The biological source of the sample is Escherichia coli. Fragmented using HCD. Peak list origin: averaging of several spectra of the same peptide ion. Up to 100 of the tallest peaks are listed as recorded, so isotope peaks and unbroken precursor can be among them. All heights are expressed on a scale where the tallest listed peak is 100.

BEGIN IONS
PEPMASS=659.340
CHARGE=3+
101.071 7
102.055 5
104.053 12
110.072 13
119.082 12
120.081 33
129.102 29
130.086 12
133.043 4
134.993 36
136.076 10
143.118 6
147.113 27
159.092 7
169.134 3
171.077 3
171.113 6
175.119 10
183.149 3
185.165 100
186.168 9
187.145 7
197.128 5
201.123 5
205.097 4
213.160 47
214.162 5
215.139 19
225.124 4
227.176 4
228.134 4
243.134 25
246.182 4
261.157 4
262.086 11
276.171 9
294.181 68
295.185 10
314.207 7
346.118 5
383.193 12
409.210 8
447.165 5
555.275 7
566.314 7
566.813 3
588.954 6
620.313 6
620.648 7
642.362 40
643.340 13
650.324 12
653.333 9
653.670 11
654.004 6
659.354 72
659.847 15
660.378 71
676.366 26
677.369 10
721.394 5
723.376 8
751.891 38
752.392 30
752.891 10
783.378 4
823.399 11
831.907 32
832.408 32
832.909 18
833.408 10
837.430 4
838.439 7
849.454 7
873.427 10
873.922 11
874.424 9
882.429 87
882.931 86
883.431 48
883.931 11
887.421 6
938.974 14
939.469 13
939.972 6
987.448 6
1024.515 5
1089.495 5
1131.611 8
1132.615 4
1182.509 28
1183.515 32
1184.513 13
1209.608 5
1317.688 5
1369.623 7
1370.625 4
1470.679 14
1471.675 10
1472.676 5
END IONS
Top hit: VLTC[+57.0215]GQWGERIPGLDFK - 99%
Modifications: carbamidomethylation on C4
Fragment annotation: 101.071 -> immonium Q, 102.055 -> immonium E, 120.081 -> immonium F, 129.102 -> y1-H2O, 130.086 -> y1-NH3, 133.043 -> immonium C(cam), 143.118 -> GL-CO internal, 147.113 -> y1, 159.092 -> immonium W, 171.113 -> GL internal, 185.165 -> a2, 186.168 -> a2 13C, 187.145 -> LT-CO internal, 197.128 -> LT-H2O internal, 213.160 -> b2, 214.162 -> b2 13C, 215.139 -> LT internal, 262.086 -> TC[+57.0215] internal, 276.171 -> y2-H2O, 294.181 -> y2, 295.185 -> y2 13C, 314.207 -> b3, 346.118 -> C[+57.0215]GQ internal, 383.193 -> PGLD internal, 409.210 -> y3, 447.165 -> TC[+57.0215]GQ internal, 566.314 -> y10^2+, 566.813 -> y10^2+ 13C, 653.333 -> parent-H2O^3+, 653.670 -> parent-H2O^3+ 13C, 654.004 -> parent-H2O^3+ 13C2, 676.366 -> y6, 677.369 -> y6 13C, 723.376 -> y12^2+, 751.891 -> y13^2+, 752.392 -> y13^2+ 13C, 752.891 -> y13^2+ 13C2, 823.399 -> y14-NH3^2+, 831.907 -> y14^2+, 832.408 -> y14^2+ 13C, 832.909 -> y14^2+ 13C2, 833.408 -> y14^2+ 13C3, 873.427 -> y15-H2O^2+, 873.922 -> y15-H2O^2+ 13C, 874.424 -> y15-H2O^2+ 13C2, 882.429 -> y15^2+, 882.931 -> y15^2+ 13C, 883.431 -> y15^2+ 13C2, 883.931 -> y15^2+ 13C3, 938.974 -> y16^2+, 939.469 -> y16^2+ 13C, 939.972 -> y16^2+ 13C2, 1131.611 -> y10, 1132.615 -> y10 13C, 1317.688 -> y11